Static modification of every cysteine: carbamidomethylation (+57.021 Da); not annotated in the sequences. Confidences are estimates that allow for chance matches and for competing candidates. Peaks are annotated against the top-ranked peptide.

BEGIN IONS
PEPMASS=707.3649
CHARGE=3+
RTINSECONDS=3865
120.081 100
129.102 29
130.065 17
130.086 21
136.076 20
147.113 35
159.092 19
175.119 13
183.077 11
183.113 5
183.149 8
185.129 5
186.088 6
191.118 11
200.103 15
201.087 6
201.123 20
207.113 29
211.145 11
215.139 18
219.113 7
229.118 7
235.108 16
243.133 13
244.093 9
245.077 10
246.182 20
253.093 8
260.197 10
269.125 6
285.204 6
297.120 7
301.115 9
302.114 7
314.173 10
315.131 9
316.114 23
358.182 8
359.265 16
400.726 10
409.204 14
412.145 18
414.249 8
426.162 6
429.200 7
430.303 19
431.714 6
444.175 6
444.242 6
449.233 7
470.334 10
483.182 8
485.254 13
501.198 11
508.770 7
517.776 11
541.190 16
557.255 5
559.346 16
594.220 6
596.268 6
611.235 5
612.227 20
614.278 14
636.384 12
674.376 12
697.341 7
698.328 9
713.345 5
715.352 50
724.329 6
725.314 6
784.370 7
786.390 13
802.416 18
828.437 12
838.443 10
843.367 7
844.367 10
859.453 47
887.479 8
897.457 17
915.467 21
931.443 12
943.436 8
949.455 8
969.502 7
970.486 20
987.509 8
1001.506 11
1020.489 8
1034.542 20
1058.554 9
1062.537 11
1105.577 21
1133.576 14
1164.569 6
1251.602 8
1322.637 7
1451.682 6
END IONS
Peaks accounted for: 120.081 imm F; 129.102 y1-H2O; 130.086 y1-NH3; 147.113 y1; 159.092 imm W; 183.077 internal-EA-H2O; 183.113 internal-LS-H2O; 185.129 internal-AL; 186.088 internal-QG; 191.118 internal-FA-CO; 200.103 internal-AQ; 201.087 internal-EA; 201.123 internal-LS; 207.113 internal-SF-CO; 219.113 internal-FA; 229.118 internal-DL; 235.108 internal-SF; 244.093 internal-GAD; 245.077 internal-DE; 246.182 y2; 285.204 b2; 301.115 internal-GGAD; 302.114 internal-WD; 316.114 internal-ADE; 358.182 b5++; 359.265 y3; 414.249 b3; 429.200 internal-DEAL; 430.303 y4; 449.233 b7-H2O++; 485.254 y10-H2O++; 559.346 y5; 674.376 y6; 697.341 b5-H2O; 698.328 b5-NH3; 715.352 b5; 828.437 b6; 859.453 y9; 887.479 a7; 897.457 b7-H2O; 915.467 b7; 969.502 y10-H2O; 970.486 y10-NH3; 987.509 y10; 1034.542 a8; 1058.554 y11; 1062.537 b8; 1105.577 a9; 1133.576 b9
Top candidate: RKEWDLSFAQGGADEALVK
P(correct): 99%
Mods: none | Error: +1.4 ppm | Matched intensity: 62% | Protein: Transketolase (tkt, Q73N48) | Neutral mass: 2119.073 Da | Order not fixed by the main ion series: R1-K2, W4-D5, G11-A13
Apparently also in the isolation window: IEAQDIEASYYSDLGYKR (3+, m/z 707.68): 175.119 y1; 243.133 b2; 314.173 b3; 557.255 b5; 636.384 y5; 838.443 y7; 1001.506 y8; 1164.569 y9; 1251.602 y10; 1322.637 y11; 1451.682 y12

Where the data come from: In terms of species, the sample is from Treponema denticola ATCC 35405. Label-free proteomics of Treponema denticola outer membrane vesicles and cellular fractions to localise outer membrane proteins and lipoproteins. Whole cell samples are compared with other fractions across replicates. Conditions of this sample: strain: ATCC 35405. The sample was digested using trypsin. Instrument: Q Exactive, HCD.